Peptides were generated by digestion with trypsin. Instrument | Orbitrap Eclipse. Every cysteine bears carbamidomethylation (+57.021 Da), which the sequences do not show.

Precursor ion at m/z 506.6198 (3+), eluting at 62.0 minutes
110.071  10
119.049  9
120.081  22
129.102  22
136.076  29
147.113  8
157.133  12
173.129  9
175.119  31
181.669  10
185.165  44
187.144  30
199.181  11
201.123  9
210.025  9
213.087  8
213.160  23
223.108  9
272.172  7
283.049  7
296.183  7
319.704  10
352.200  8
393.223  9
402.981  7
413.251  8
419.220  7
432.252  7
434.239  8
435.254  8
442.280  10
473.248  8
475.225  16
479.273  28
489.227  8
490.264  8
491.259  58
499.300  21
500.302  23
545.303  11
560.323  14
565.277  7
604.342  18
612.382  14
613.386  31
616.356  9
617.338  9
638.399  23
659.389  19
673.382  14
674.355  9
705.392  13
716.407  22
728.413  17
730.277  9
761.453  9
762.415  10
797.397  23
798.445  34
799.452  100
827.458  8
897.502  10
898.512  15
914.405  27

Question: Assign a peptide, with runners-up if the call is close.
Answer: KGQVFVGPTIGTGTR (high)

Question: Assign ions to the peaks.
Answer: 175.119 y1; 434.239 y4; 491.259 y5; 604.342 y6; 705.392 y7; 413.251 b4; 560.323 b5; 659.389 b6; 716.407 b7; 473.248 y5-H2O; 120.081 imm(F)
Likely interfering peptide: IVADLGAPVR (2+, m/z 505.80): 213.160 b2; 442.280 y4; 499.300 y5; 612.382 y6; 798.445 y8